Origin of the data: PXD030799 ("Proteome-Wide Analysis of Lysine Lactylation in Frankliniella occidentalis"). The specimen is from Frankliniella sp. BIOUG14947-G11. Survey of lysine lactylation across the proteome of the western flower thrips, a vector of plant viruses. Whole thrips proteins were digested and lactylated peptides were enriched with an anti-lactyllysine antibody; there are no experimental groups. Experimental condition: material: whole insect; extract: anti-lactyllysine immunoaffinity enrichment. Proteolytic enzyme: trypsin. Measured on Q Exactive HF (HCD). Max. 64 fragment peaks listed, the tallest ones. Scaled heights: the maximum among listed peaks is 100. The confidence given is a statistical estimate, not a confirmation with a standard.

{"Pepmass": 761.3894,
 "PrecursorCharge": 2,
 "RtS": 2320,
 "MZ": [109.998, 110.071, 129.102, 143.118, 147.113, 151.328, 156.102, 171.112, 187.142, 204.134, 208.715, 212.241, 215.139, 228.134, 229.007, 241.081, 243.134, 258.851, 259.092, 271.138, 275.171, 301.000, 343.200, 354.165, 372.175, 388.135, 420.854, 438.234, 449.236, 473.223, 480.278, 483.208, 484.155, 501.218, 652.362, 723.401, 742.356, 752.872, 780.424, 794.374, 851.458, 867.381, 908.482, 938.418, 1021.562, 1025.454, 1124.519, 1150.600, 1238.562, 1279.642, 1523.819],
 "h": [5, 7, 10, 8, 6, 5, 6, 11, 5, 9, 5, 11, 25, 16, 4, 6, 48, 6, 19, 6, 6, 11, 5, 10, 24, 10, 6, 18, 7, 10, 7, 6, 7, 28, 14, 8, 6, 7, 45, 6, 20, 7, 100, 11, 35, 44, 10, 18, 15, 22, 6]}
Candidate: IEEELGAGAK[hydroxyisobutyryl]YAGK, probability 90%
Formula: C67H108N16O24
Precursor mass error: -5.2 ppm
Bond coverage: 12 of 13
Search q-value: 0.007
Stretches of unproven order: I1-E2
Assignments: y1 at 147.113, y2 at 204.134, y3 at 275.171, y4 at 438.234, y5 at 652.362, y6 at 723.401, y7 at 780.424, y8 at 851.458, y9 at 908.482, y10 at 1021.562, y11 at 1150.600, y12 at 1279.642, b2 at 243.134, b3 at 372.175, b4 at 501.218, b7 at 742.356, y1-H2O at 129.102, b3-H2O at 354.165, b4-H2O at 483.208, a2 at 215.139, a4 at 473.223, prec-NH3^2+ at 752.872, internal LG-CO at 143.118, internal LG at 171.112, internal EE-H2O at 241.081, internal EE at 259.092, internal GAK[hydroxyisobutyryl] at 343.200, internal EEE at 388.135, internal AK[hydroxyisobutyryl]Y at 449.236